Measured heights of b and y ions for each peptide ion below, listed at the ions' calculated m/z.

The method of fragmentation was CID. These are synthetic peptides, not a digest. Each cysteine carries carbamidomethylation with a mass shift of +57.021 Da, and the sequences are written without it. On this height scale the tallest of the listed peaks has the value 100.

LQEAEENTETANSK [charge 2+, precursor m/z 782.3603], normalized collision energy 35
234.14 ... 6.0 [y2]
242.15 ... 15.0 [b2]
348.19 ... 14.0 [y3]
371.19 ... 19.0 [b3]
419.22 ... 23.0 [y4]
432.71 ... 1.0 [y8++]
442.23 ... 14.0 [b4]
497.23 ... 2.0 [y9++]
520.27 ... 43.0 [y5]
571.27 ... 21.0 [b5]
597.27 ... 1.0 [y11++]
649.32 ... 27.0 [y6]
661.79 ... 12.0 [y12++]
700.31 ... 28.0 [b6]
725.82 ... 9.0 [y13++]
750.36 ... 43.0 [y7]
814.36 ... 11.0 [b7]
864.41 ... 52.0 [y8]
915.41 ... 7.0 [b8]
993.45 ... 58.0 [y9]
1044.45 ... 23.0 [b9]
1122.49 ... 48.0 [y10]
1145.50 ... 9.0 [b10]
1193.53 ... 56.0 [y11]
1216.53 ... 15.0 [b11]
1322.57 ... 100.0 [y12]
1330.58 ... 14.0 [b12]
1417.61 ... 5.0 [b13]

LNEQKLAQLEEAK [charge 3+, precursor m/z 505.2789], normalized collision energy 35
147.11 ... 2.0 [y1]
218.15 ... 16.0 [y2]
228.13 ... 2.0 [b2]
238.62 ... 1.0 [y4++]
295.16 ... 6.0 [y5++]
307.17 ... 2.0 [b5++]
347.19 ... 9.0 [y3]
357.18 ... 20.0 [b3]
359.19 ... 19.0 [y6++]
363.71 ... 15.0 [b6++]
394.71 ... 22.0 [y7++]
399.23 ... 82.0 [b7++]
451.25 ... 12.0 [y8++]
463.26 ... 64.0 [b8++]
476.24 ... 72.0 [y4]
485.24 ... 2.0 [b4]
515.30 ... 2.0 [y9++]
519.80 ... 20.0 [b9++]
579.33 ... 7.0 [y10++]
584.32 ... 13.0 [b10++]
589.32 ... 96.0 [y5]
613.33 ... 15.0 [b5]
643.85 ... 50.0 [y11++]
648.84 ... 25.0 [b11++]
684.36 ... 23.0 [b12++]
700.87 ... 49.0 [y12++]
717.38 ... 100.0 [y6]
726.41 ... 26.0 [b6]
788.41 ... 32.0 [y7]
797.45 ... 20.0 [b7]
901.50 ... 3.0 [y8]
925.51 ... 6.0 [b8]

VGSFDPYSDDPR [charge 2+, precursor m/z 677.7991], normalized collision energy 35
272.17 ... 71.0 [y2]
387.20 ... 1.0 [y3]
506.22 ... 16.0 [b5]
589.26 ... 3.0 [y5]
599.75 ... 3.0 [y10++]
628.26 ... 1.0 [y11++]
752.32 ... 1.0 [y6]
766.34 ... 2.0 [b7]
849.37 ... 33.0 [y7]
964.40 ... 9.0 [y8]
968.40 ... 3.0 [b9]
1083.43 ... 100.0 [b10]
1111.47 ... 2.0 [y9]

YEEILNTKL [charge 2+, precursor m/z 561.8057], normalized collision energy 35
260.20 ... 6.0 [y2]
293.11 ... 54.0 [b2]
361.24 ... 10.0 [y3]
422.16 ... 30.0 [b3]
475.29 ... 34.0 [y4]
496.26 ... 10.0 [b8++]
535.24 ... 32.0 [b4]
588.37 ... 48.0 [y5]
648.32 ... 24.0 [b5]
701.46 ... 31.0 [y6]
762.37 ... 7.0 [b6]
830.50 ... 100.0 [y7]
863.41 ... 12.0 [b7]
959.54 ... 5.0 [y8]
991.51 ... 16.0 [b8]

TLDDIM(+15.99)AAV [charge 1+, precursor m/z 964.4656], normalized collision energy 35
407.20 ... 11.3 [y4]
445.19 ... 1.9 [b4]
520.28 ... 3.8 [y5]
558.28 ... 5.7 [b5]
705.31 ... 20.8 [b6]
750.33 ... 5.7 [y7]
776.35 ... 45.3 [b7]
847.39 ... 100.0 [b8]

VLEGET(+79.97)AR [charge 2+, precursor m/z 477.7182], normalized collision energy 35
175.12 ... 4.0 [y1]
213.16 ... 74.0 [b2]
246.16 ... 8.0 [y2]
342.20 ... 20.0 [b3]
371.64 ... 23.0 [y6++]
399.22 ... 5.0 [b4]
427.17 ... 8.0 [y3]
428.18 ... 35.0 [y7++]
528.27 ... 4.0 [b5]
556.21 ... 5.0 [y4]
613.23 ... 63.0 [y5]
709.28 ... 2.0 [b6]
742.28 ... 100.0 [y6]
780.32 ... 2.0 [b7]
855.36 ... 6.0 [y7]